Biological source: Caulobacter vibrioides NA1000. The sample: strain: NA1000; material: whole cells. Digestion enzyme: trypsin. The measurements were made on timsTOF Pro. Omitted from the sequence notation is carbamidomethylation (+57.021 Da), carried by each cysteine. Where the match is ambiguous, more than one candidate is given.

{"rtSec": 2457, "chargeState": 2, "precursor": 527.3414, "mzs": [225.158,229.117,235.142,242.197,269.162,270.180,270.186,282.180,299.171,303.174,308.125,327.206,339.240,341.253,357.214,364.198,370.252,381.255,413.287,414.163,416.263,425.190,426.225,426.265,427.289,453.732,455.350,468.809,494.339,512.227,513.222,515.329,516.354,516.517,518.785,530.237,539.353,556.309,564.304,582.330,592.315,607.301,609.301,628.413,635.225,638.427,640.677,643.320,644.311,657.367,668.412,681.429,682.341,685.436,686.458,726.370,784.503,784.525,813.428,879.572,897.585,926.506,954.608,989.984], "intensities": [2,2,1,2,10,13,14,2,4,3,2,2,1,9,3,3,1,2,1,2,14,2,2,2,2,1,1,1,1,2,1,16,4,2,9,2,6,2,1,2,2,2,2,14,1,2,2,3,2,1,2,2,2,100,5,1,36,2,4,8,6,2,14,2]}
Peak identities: y2 at 303.174 | y3 at 416.263 | y4 at 515.329 | y5 at 628.413 | y6 at 685.436 | y7 at 784.503 | y8 at 897.585 | y9 at 954.608 | b3 at 270.180 | b5 at 426.265 | b6 at 539.353 | b7 at 638.427 | b9 at 879.572 | y6-NH3 at 668.412
Call: VGLVGLVLQR (almost certain, 99%)
Mods: none | Chemical formula: C48H88N14O12 | Monoisotopic mass: 1052.6706 Da | Explained intensity: 64% | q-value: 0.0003 | Observed mass: 1052.668 Da | Specificity: one end was not made by the enzyme